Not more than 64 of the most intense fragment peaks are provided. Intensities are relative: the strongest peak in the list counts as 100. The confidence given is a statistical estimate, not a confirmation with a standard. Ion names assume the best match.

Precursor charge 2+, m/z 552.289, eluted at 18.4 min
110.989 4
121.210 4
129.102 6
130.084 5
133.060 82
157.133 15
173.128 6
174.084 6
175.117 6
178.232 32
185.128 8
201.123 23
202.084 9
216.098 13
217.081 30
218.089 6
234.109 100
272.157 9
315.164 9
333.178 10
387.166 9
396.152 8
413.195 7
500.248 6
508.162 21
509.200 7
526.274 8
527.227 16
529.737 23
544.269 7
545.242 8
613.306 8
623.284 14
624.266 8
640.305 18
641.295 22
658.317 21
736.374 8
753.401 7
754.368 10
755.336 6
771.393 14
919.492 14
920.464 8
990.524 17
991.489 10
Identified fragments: 133.060 (y1 +N); 234.109 (y2 +T); 333.178 (y3 +V); 315.164 (b3 +INS); 500.248 (b5 +NA); 658.317 (b7 +SA); 771.393 (b8 +I); 216.098 (y2-H2O); 217.081 (y2-NH3); 640.305 (b7-H2O); 641.295 (b7-NH3); 753.401 (b8-H2O); 754.368 (b8-NH3); 157.133 (int(AI-CO)); 173.128 (int(VT-CO)); 185.128 (int(AI)); 201.123 (int(VT)); 202.084 (int(NS))
Proposed sequence: INSNASAIVTN (0.99)
Calculated monoisotopic mass: 1102.5619 Da
Share of listed intensity explained: 59%
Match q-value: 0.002
Peptide ends: one end was not made by the enzyme
Residues whose order the peaks leave open: I1-S3, N4-A5, S6-A7

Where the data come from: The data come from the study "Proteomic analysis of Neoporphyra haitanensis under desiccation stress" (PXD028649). The specimen is from Pyropia haitanensis. Recorded for this sample: material: thalli; treatment: hydrated (control). The enzyme used for digestion was trypsin. Spectra were recorded on Orbitrap Fusion Lumos using HCD fragmentation.